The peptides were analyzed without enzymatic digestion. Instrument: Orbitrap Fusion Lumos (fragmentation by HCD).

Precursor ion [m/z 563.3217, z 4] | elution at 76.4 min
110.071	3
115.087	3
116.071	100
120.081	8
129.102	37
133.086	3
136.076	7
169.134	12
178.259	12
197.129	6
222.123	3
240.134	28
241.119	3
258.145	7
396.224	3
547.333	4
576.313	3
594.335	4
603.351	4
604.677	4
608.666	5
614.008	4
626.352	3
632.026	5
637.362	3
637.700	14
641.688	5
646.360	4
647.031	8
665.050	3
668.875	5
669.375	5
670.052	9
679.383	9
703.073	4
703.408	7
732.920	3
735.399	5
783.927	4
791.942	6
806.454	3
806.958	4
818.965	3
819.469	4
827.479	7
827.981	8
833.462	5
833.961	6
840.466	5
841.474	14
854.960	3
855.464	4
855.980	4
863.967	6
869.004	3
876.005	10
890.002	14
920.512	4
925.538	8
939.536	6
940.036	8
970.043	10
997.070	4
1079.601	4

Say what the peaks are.
y1+ 116.071, immonium F 120.081, y2-H2O+ 197.129, b2-H2O+ 240.134, b2-NH3+ 241.119, b2+ 258.145, internal PGLQ 396.224, b14+++ 576.313, b15+++ 614.008, b16+++ 647.031, y17+++ 665.050, b11++ 668.875, b11++ iso1 669.375, b17+++ 679.383, b12++ 732.920, b13++ 806.454, b13++ iso1 806.958, b14-H2O++ 854.960, b14-H2O++ iso1 855.464, b14++ 863.967, b15++ 920.512, y16-H2O++ 939.536, y16-NH3++ 940.036, b16++ 970.043, y17++ 997.070

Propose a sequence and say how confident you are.
KEPGLQIWRVEKFDLVPVP
How sure: 99%

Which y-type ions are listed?
y1 and y17.

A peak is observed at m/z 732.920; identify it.
The m/z 732.920 peak is b12++, meaning the first 12 residues (KEPGLQIWRVEK), charge 2+.

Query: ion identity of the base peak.
The m/z 116.071 peak is y1+, meaning the last residue (P), charge 1+.